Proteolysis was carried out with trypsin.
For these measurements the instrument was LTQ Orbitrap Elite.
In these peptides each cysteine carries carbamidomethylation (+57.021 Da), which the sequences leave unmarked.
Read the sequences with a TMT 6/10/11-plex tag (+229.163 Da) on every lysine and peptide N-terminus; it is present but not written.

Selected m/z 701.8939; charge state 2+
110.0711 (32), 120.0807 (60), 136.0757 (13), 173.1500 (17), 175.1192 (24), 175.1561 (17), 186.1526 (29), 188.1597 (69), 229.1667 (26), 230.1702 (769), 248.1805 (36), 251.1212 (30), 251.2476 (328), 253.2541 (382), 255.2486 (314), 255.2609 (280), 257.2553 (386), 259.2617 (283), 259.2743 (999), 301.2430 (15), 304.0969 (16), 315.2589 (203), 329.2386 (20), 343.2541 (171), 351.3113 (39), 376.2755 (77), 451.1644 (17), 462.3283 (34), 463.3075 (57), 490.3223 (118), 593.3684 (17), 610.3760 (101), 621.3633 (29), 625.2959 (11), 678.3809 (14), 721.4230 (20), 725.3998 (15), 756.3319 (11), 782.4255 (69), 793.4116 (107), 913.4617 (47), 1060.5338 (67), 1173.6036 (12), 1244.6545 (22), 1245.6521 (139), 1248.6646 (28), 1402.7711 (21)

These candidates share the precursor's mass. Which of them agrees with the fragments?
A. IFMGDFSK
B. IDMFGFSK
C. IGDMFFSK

Pick A, IFMGDFSK.

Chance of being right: 99%
Labelled peaks: y1 376.2755; y2 463.3075; y3 610.3760; y4 725.3998; y5 782.4255; y6 913.4617; y7 1060.5338; b1 343.2541; b2 490.3223; b3 621.3633; b4 678.3809; b5 793.4116; a1 315.2589; a2 462.3283; a3 593.3684; precursor 1402.7711; internal-MGD 304.0969; internal-FMGD 451.1644; imm. F 120.0807; intact tag 230.1702